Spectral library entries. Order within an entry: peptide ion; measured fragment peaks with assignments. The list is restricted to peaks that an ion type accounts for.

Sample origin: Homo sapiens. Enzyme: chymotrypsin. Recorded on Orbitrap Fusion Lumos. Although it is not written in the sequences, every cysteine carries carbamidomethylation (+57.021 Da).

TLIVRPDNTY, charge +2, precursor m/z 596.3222
136.076	10 "imm Y",
182.081	16 "y1",
187.144	100 "a2",
215.139	47 "b2",
283.128	6 "y2",
327.130	3 "int PDN",
328.223	9 "b3",
480.251	3 "y8-H2O²⁺",
583.390	9 "b5",
609.251	5 "y5",
748.330	4 "y6-NH3",
765.356	15 "y6",
795.474	4 "b7",
847.396	7 "y7-NH3",
864.419	46 "y7",
909.512	16 "b8",
959.498	5 "y8-H2O",
960.476	9 "y8-NH3",
977.504	99 "y8",
1010.563	10 "b9"
ID confidence: 0.99